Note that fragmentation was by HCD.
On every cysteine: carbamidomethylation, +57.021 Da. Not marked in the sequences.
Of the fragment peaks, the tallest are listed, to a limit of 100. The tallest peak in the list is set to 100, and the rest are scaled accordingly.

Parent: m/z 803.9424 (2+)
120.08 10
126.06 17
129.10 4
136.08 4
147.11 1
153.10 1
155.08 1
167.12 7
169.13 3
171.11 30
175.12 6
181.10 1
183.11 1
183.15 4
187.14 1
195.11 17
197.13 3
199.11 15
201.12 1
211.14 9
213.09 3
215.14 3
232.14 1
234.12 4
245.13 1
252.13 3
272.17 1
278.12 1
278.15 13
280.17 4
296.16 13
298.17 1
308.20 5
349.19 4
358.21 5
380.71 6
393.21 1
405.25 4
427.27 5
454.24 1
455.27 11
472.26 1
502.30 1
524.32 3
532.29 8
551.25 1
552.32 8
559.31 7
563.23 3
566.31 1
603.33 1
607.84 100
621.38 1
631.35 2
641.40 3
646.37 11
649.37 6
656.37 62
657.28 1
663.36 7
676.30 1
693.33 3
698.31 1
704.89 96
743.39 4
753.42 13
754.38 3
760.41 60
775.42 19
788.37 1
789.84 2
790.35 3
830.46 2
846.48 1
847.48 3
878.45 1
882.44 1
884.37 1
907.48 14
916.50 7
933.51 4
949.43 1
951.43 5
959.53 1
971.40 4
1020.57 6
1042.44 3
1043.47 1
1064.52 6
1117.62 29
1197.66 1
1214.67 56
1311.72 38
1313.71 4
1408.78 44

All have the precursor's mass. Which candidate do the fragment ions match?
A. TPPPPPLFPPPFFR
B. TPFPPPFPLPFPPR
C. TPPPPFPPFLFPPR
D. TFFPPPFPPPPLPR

The answer is A.

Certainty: secure
Identified fragments:
- Imm-F, 120.08
- int PP-CO, 167.12
- a2, 171.11
- y1, 175.12
- b2-H2O, 181.10
- int PL-CO, 183.15
- int PP, 195.11
- b2, 199.11
- int PL, 211.14
- int FP, 245.13
- b3-H2O, 278.15
- b3, 296.16
- int PPL, 308.20
- int PLF, 358.21
- b4, 393.21
- int PPPL, 405.25
- y7(2+), 454.24
- int PPLF, 455.27
- b5-H2O, 472.26
- int PPPPL, 502.30
- int PPPLF, 552.32
- y9(2+), 559.31
- y4, 566.31
- y10(2+), 607.84
- int PPPPLF, 649.37
- y11(2+), 656.37
- y5, 663.36
- y12(2+), 704.89
- y6-NH3, 743.39
- y13(2+), 753.42
- y6, 760.41
- b8, 847.48
- y7, 907.48
- y8, 1020.57
- y9, 1117.62
- y10-NH3, 1197.66
- y10, 1214.67
- y11, 1311.72
- y12, 1408.78